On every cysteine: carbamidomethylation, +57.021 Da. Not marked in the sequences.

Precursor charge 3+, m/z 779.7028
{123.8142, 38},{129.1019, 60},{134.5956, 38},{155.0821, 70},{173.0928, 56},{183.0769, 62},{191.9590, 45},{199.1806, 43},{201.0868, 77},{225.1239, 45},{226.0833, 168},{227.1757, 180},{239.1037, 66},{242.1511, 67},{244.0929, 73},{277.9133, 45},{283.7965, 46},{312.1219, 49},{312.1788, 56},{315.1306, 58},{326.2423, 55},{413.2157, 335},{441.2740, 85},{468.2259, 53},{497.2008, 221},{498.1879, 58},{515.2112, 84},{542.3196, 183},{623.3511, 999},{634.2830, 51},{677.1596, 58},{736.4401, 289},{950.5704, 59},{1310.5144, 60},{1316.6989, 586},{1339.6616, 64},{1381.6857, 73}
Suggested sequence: EAENAAQNQDSNDTIIPIHEK
Certainty: probable
Not ruled out: -
PTMs: none
Monoisotopic mass: 2336.0880 Da
Measured neutral mass: 2336.087 Da
Fragment matches:
413.2157 → y3
623.3511 → y5
312.1788 → y5++
736.4401 → y6
950.5704 → y8
1381.6857 → y12
201.0868 → b2
515.2112 → b5
129.1019 → y1-H2O
183.0769 → b2-H2O
312.1219 → b3-H2O
497.2008 → b5-H2O
498.1879 → b5-NH3
173.0928 → a2
199.1806 → internal II-CO
226.0833 → internal EN-H2O
227.1757 → internal II
244.0929 → internal EN
315.1306 → internal AEN

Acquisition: Organisms in this study: Spodoptera frugiperda and Trichoplusia ni. Sample details: strain: High Five; material: cells; extract: tryptic peptides, high pH reversed-phase prefractionated; method: MaxQuant Andromeda peak list, HCD FTMS. The peptides result from digestion with trypsin. Processing: isotope clusters collapsed and converted to charge 1; other peaks left as measured.